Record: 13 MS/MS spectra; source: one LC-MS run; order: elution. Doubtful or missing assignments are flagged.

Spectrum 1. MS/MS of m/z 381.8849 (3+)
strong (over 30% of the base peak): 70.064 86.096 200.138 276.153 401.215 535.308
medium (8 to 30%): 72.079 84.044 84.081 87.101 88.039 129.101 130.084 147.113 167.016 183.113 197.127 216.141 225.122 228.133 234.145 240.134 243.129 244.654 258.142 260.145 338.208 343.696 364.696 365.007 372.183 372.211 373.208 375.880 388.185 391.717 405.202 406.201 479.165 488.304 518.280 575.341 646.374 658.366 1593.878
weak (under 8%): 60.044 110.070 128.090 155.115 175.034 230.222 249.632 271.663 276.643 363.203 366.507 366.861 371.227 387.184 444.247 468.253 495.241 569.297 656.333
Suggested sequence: KQSGPASVEIK
Posterior probability: 95%
Monoisotopic mass: 1142.6295 Da
Matched intensity: 49%
Precursor neutral mass: 1142.633 Da
Fragment assignments:
* 147.113 = y1
* 488.304 = y4
* 244.654 = y4++
* 575.341 = y5
* 646.374 = y6
* 444.247 = y9++
* 401.215 = b4
* 249.632 = b5++
* 569.297 = b6
* 656.333 = b7
* 129.101 = y1-H2O
* 130.084 = y1-NH3
* 371.227 = y3-H2O
* 372.211 = y3-NH3
* 391.717 = y8-H2O++
* 240.134 = b2-NH3
* 276.153 = b6-H2O++
* 276.643 = b6-NH3++
* 375.880 = prec-H2O+++
* 258.142 = internal ASV
* 387.184 = internal ASVE
* 60.044 = imm(S)
* 70.064 = imm(P)
* 72.079 = imm(V)
* 84.044 = imm(E-H2O)
* 84.081 = imm(K-NH3)
* 86.096 = imm(L/I)
* 87.101 = imm(L/I) M+1

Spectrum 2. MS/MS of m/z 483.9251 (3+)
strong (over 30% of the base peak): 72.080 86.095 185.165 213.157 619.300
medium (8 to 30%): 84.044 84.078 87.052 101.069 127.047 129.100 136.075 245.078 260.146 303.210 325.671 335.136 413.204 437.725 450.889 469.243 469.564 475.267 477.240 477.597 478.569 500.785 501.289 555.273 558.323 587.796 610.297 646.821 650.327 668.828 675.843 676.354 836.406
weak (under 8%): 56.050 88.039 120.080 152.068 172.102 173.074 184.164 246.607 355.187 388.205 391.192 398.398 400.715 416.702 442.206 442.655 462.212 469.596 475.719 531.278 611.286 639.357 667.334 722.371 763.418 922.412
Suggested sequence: VLQAM[Oxidation]QLMTDKR
Posterior probability: 98%
Monoisotopic mass: 1448.7480 Da
Matched intensity: 59%
Precursor neutral mass: 1448.753 Da
Fragment assignments:
* 303.210 = y2
* 260.146 = y4++
* 650.327 = y5
* 325.671 = y5++
* 763.418 = y6
* 555.273 = y9++
* 619.300 = y10++
* 413.204 = y10+++
* 675.843 = y11++
* 213.157 = b2
* 437.725 = y7-NH3++
* 610.297 = y10-H2O++
* 667.334 = y11-NH3++
* 185.165 = a2
* 72.080 = imm(V)
* 84.044 = imm(Q-NH3)
* 86.095 = imm(L/I)
* 88.039 = imm(D)
* 101.069 = imm(Q)

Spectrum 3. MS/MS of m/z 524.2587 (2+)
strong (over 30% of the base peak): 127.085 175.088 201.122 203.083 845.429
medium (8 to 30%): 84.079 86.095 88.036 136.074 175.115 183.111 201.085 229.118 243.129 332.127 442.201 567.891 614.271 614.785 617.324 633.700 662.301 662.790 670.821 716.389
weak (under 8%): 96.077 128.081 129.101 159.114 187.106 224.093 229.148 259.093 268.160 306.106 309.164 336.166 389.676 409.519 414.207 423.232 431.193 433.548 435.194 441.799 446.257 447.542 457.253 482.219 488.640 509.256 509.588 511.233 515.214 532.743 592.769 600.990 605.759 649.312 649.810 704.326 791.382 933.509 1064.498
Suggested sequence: AMEVAEELR
Posterior probability: 90%
Monoisotopic mass: 1046.5066 Da
Matched intensity: 27%
Precursor neutral mass: 1046.503 Da
Fragment assignments:
* 617.324 = y5
* 309.164 = y5++
* 716.389 = y6
* 845.429 = y7
* 203.083 = b2
* 332.127 = b3
* 431.193 = b4
* 175.088 = a2
* 86.095 = imm(L/I)

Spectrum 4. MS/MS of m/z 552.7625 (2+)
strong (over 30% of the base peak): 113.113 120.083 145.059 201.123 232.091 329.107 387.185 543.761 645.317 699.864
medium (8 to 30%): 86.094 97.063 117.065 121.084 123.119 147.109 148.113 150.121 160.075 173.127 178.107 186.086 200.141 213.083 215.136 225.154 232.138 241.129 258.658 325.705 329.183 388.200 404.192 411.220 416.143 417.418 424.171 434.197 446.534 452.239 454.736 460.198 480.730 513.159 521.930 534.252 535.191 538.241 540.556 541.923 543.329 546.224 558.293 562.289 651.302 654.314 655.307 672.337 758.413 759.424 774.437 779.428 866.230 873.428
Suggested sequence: SGSDLSTFYK
Posterior probability: 99%
Monoisotopic mass: 1103.5135 Da
Matched intensity: 35%
Precursor neutral mass: 1103.510 Da
Fragment assignments:
* 147.109 = y1
* 558.293 = y4
* 645.317 = y5
* 758.413 = y6
* 873.428 = y7
* 480.730 = y8++
* 145.059 = b2
* 232.091 = b3
* 460.198 = b5
* 329.107 = b4-H2O
* 117.065 = a2
* 543.761 = prec-H2O++
* 86.094 = imm(L/I)
* 120.083 = imm(F)

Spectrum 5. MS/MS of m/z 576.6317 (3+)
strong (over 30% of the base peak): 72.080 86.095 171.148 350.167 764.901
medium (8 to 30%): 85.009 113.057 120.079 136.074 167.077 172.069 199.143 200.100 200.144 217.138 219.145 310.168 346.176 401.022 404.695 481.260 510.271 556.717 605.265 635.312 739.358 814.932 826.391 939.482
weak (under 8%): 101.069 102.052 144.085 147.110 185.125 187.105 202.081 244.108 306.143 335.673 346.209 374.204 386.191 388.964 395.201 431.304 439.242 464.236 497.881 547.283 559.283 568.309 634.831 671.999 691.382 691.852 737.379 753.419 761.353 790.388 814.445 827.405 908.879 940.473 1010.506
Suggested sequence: GNAYAQIAISTNDVYK
Posterior probability: 90%
Monoisotopic mass: 1726.8526 Da
Matched intensity: 33%
Precursor neutral mass: 1726.873 Da
Fragment assignments:
* 147.110 = y1
* 739.358 = y6
* 826.391 = y7
* 939.482 = y8
* 1010.506 = y9
* 172.069 = b2
* 605.265 = b6
* 404.695 = y7-H2O++
* 827.405 = y15-NH3++
* 306.143 = internal AYA
* 72.080 = imm(V)
* 86.095 = imm(L/I)
* 101.069 = imm(Q)
* 136.074 = imm(Y)

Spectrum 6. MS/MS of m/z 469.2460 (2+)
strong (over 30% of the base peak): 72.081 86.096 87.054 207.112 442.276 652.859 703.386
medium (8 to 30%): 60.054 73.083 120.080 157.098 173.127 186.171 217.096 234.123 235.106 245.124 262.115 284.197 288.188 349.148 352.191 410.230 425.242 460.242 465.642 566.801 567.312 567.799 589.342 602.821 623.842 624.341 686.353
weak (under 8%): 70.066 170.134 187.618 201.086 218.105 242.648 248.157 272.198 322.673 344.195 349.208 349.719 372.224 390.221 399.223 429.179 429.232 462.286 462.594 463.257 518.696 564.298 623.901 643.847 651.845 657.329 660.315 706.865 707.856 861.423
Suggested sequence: SFNFPGLR
Posterior probability: 85%
Monoisotopic mass: 936.4818 Da
Matched intensity: 43%
Precursor neutral mass: 936.477 Da
Fragment assignments:
* 442.276 = y4
* 589.342 = y5
* 703.386 = y6
* 352.191 = y6++
* 235.106 = b2
* 349.148 = b3
* 425.242 = y4-NH3
* 686.353 = y6-NH3
* 217.096 = b2-H2O
* 207.112 = a2
* 460.242 = prec-H2O++
* 70.066 = imm(P)
* 86.096 = imm(L/I)
* 87.054 = imm(N)
* 120.080 = imm(F)

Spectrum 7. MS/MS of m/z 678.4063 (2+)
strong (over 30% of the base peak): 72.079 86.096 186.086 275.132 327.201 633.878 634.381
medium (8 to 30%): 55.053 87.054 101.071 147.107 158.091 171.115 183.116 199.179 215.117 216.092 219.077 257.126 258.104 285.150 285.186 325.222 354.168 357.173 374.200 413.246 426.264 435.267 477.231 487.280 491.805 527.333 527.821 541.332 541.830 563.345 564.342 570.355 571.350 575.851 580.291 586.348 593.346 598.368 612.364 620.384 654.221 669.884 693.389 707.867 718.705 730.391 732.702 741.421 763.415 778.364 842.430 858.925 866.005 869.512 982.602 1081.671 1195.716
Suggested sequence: LGNKPLFVLVNAA
Posterior probability: 99%
Monoisotopic mass: 1354.7973 Da
Matched intensity: 56%
Precursor neutral mass: 1354.798 Da
Fragment assignments:
* 275.132 = y3
* 374.200 = y4
* 487.280 = y5
* 586.348 = y6
* 593.346 = y11++
* 171.115 = b2
* 285.150 = b3
* 413.246 = b4
* 869.512 = b8
* 435.267 = b8++
* 982.602 = b9
* 491.805 = b9++
* 1081.671 = b10
* 541.332 = b10++
* 1195.716 = b11
* 598.368 = b11++
* 633.878 = b12++
* 258.104 = y3-NH3
* 357.173 = y4-NH3
* 527.821 = y10-NH3++
* 426.264 = b8-H2O++
* 669.884 = prec-NH3++
* 158.091 = internal NA-CO
* 186.086 = internal NA
* 327.201 = internal LVN
* 72.079 = imm(V)
* 86.096 = imm(L/I)
* 87.054 = imm(N)

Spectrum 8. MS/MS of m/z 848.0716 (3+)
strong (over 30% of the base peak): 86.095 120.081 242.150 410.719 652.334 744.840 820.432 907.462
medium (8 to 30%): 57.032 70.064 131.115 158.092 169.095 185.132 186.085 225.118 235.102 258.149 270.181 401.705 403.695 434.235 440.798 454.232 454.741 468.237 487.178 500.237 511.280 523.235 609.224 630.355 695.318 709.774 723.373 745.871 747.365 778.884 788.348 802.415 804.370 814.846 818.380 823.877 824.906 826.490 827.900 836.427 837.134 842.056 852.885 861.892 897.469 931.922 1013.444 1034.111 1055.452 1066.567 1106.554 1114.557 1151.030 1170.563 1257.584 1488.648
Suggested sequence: IQFQLEHAFGDSDFSPAGTFTAR
Posterior probability: 90%
Monoisotopic mass: 2541.1925 Da
Matched intensity: 57%
Precursor neutral mass: 2541.193 Da
Fragment assignments:
* 652.334 = y6
* 723.373 = y7
* 820.432 = y8
* 410.719 = y8++
* 907.462 = y9
* 454.232 = y9++
* 788.348 = y15++
* 823.877 = y16++
* 1151.030 = y21++
* 242.150 = b2
* 630.355 = b5
* 1114.557 = b9
* 1488.648 = b13
* 744.840 = b13++
* 818.380 = b14++
* 861.892 = b15++
* 158.092 = y1-NH3
* 802.415 = y8-H2O
* 852.885 = b15-H2O++
* 842.056 = prec-H2O+++
* 70.064 = imm(P)
* 86.095 = imm(L/I)
* 120.081 = imm(F)

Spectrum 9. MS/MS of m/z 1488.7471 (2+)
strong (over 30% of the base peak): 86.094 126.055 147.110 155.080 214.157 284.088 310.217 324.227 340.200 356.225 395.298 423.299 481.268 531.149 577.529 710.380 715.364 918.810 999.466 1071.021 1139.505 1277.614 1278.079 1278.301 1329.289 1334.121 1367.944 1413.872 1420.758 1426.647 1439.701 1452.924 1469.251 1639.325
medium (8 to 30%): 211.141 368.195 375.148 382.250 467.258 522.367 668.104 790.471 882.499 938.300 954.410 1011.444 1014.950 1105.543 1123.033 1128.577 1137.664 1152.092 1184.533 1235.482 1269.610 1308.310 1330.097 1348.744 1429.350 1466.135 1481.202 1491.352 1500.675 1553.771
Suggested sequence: VPILPGNVYAINDALSAEGAADDYETGLK
Posterior probability: 90%
Monoisotopic mass: 2975.4764 Da
Matched intensity: 32%
Precursor neutral mass: 2975.480 Da
Fragment assignments:
* 147.110 = y1
* 710.380 = y6
* 1011.444 = y9
* 1139.505 = y11
* 1426.647 = y14
* 1277.614 = y25++
* 1334.121 = y26++
* 310.217 = b3
* 423.299 = b4
* 790.471 = b8
* 1137.664 = b11
* 1348.744 = b13-H2O
* 1420.758 = b14-NH3
* 395.298 = a4
* 324.227 = internal PIL
* 368.195 = internal PGNV
* 86.094 = imm(L/I)

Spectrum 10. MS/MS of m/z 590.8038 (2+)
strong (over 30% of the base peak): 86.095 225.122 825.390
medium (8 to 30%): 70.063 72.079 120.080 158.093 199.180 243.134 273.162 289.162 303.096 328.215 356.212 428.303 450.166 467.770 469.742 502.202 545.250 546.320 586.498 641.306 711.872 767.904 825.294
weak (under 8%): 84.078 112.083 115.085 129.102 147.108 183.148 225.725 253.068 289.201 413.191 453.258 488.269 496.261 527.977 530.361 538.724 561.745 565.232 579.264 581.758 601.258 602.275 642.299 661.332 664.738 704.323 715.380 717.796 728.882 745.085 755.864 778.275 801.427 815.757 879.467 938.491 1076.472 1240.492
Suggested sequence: [Acetyl]-SLIPSFFDGR
Posterior probability: 80%
Precursor neutral mass: 1179.593 Da
Fragment assignments:
* 641.306 = y5
* 825.390 = y7
* 413.191 = y7++
* 938.491 = y8
* 469.742 = y8++
* 243.134 = b2
* 356.212 = b3
* 158.093 = y1-NH3
* 225.122 = b2-H2O
* 70.063 = imm(P)
* 86.095 = imm(L/I)
* 120.080 = imm(F)

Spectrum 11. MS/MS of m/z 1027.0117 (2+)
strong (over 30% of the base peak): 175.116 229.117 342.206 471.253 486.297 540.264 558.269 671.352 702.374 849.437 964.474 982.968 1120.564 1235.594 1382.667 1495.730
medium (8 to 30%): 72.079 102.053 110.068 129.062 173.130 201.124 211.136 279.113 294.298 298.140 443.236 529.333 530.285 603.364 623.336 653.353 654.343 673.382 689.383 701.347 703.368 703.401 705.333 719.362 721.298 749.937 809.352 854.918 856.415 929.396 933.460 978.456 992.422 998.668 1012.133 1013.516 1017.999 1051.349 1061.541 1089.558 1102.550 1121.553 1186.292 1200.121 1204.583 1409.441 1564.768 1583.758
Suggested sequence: VEIESLFDGVDFSEPLTR
Posterior probability: 99%
Monoisotopic mass: 2052.0052 Da
Matched intensity: 57%
Precursor neutral mass: 2052.009 Da
Fragment assignments:
* 175.116 = y1
* 486.297 = y4
* 702.374 = y6
* 849.437 = y7
* 964.474 = y8
* 1120.564 = y10
* 1235.594 = y11
* 1382.667 = y12
* 1495.730 = y13
* 856.415 = y15++
* 229.117 = b2
* 342.206 = b3
* 471.253 = b4
* 558.269 = b5
* 671.352 = b6
* 933.460 = b8
* 1089.558 = b10
* 1204.583 = b11
* 1102.550 = y10-H2O
* 1564.768 = y14-H2O
* 540.264 = b5-H2O
* 653.353 = b6-H2O
* 201.124 = a2
* 530.285 = a5
* 1017.999 = prec-H2O++
* 72.079 = imm(V)

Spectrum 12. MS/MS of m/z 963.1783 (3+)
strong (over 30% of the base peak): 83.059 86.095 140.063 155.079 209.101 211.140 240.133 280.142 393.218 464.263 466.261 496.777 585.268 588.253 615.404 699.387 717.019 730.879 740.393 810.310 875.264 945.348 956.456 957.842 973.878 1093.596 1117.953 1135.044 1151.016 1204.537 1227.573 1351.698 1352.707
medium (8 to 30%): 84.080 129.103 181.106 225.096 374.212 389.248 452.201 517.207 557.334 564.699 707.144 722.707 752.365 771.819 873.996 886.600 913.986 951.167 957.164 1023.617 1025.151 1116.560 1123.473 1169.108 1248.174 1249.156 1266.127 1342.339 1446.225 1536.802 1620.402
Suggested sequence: HAALASALGSLTWEKPLYSEFQQLAR
Posterior probability: 90%
Monoisotopic mass: 2886.5028 Da
Matched intensity: 30%
Precursor neutral mass: 2886.513 Da
Fragment assignments:
* 1351.698 = y11
* 740.393 = y12++
* 1169.108 = y20++
* 1248.174 = y22++
* 209.101 = b2
* 280.142 = b3
* 393.218 = b4
* 464.263 = b5
* 496.777 = b11++
* 1093.596 = b12
* 1536.802 = b15
* 873.996 = b17++
* 181.106 = a2
* 957.164 = prec-H2O+++
* 84.080 = imm(K-NH3)
* 86.095 = imm(L/I)
* 1352.707 = y11 M+1

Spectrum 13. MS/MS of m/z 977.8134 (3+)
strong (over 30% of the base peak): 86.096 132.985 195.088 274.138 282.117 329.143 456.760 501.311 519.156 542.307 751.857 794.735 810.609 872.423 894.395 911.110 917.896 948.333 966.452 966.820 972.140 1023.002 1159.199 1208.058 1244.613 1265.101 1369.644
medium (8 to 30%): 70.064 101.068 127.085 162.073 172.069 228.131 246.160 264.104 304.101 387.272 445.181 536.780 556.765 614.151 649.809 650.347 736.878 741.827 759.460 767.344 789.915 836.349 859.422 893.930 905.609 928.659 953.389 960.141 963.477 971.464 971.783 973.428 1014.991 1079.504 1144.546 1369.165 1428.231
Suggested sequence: GHSYSEIINESVIESVDSLNPFMHAR
Posterior probability: 90%
Monoisotopic mass: 2930.3869 Da
Matched intensity: 30%
Precursor neutral mass: 2930.418 Da
Fragment assignments:
* 246.160 = y2
* 872.423 = y7
* 536.780 = y9++
* 751.857 = y13++
* 1023.002 = y18++
* 1369.165 = y24++
* 195.088 = b2
* 282.117 = b3
* 445.181 = b4
* 556.765 = b10-H2O++
* 649.809 = b12-H2O++
* 971.783 = prec-H2O+++
* 972.140 = prec-NH3+++
* 70.064 = imm(P)
* 86.096 = imm(L/I)

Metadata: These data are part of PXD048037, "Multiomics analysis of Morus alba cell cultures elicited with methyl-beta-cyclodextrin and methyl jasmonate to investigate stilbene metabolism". The sample derives from Morus alba. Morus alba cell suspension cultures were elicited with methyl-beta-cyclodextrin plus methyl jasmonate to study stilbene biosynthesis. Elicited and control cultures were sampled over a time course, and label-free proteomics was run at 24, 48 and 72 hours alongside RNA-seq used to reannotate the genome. The proteins had been digested by trypsin. The measurements used 6550 iFunnel Q-TOF LC/MS as the mass spectrometer and CID for fragmentation.